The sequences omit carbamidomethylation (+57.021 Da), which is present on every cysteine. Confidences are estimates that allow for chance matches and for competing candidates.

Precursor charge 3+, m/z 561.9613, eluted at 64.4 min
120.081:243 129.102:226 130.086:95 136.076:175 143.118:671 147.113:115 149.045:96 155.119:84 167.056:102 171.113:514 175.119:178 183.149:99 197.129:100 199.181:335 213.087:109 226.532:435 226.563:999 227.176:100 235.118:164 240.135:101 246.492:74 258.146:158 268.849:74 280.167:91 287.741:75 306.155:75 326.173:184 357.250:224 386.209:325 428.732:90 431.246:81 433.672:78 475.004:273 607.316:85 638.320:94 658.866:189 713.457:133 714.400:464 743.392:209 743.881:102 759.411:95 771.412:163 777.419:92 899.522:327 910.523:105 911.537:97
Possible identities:
- TPPLFEIDPDEVRR | 90%
Calculated monoisotopic mass: 1682.8628 Da | Precursor error: -0.4 ppm | Intensity explained: 22% | From protein: Protein kinase domain-containing protein (FOMPIDRAFT_1166648, S8E1Q0) | Location: 211-224 | Measured neutral mass: 1682.862 Da
Explained peaks: 171.11 (a2), 386.21 (y6^2+), 120.08 (imm. F), 743.39 (y12^2+), 326.17 (internal IDP), 175.12 (y1), 771.41 (y6), 638.32 (y10^2+), 280.17 (y4^2+)

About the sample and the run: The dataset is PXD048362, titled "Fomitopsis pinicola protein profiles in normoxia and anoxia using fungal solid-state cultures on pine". Taxon: Fomitopsis pinicola. Enzyme: trypsin. MS/MS acquired on Orbitrap Exploris 480.